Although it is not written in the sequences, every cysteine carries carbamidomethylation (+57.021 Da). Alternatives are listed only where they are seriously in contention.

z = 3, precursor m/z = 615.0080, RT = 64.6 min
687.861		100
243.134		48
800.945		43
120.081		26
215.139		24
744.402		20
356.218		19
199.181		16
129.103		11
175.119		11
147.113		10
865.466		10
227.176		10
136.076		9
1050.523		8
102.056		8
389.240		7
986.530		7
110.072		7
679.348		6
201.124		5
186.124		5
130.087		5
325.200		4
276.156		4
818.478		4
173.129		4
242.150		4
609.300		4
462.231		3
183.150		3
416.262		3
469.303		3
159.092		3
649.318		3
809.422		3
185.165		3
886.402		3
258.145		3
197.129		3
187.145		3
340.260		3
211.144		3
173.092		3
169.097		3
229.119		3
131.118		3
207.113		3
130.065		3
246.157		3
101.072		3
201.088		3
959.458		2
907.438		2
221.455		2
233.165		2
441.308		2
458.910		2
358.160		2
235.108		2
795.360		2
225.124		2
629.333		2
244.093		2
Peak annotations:
175.119 → y1
416.262 → y3
1050.523 → y9
687.861 → y12++
744.402 → y13++
800.945 → y14++
865.466 → y15++
243.134 → b2
356.218 → b3
469.303 → b4
679.348 → y12-NH3++
225.124 → b2-H2O
215.139 → a2
441.308 → a4
169.097 → int(PA)
183.150 → int(IP-CO)
199.181 → int(LI-CO)
207.113 → int(FS-CO)
211.144 → int(IP)
227.176 → int(LI)
235.108 → int(FS)
242.150 → int(LQ)
325.200 → int(PAR)
101.072 → imm Q
102.056 → imm E
120.081 → imm F
Proposed sequence: LELIPARPFSSSELQR
Probability correct: 0.90
Mods: none
Chemical formula: C82H135N23O25
Theoretical neutral mass: 1841.9999 Da
Share of listed intensity explained: 72%
Species: Homo sapiens
Neutral mass: 1842.002 Da

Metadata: organism=Homo sapiens. The digestion used trypsin. The fragmentation method was HCD.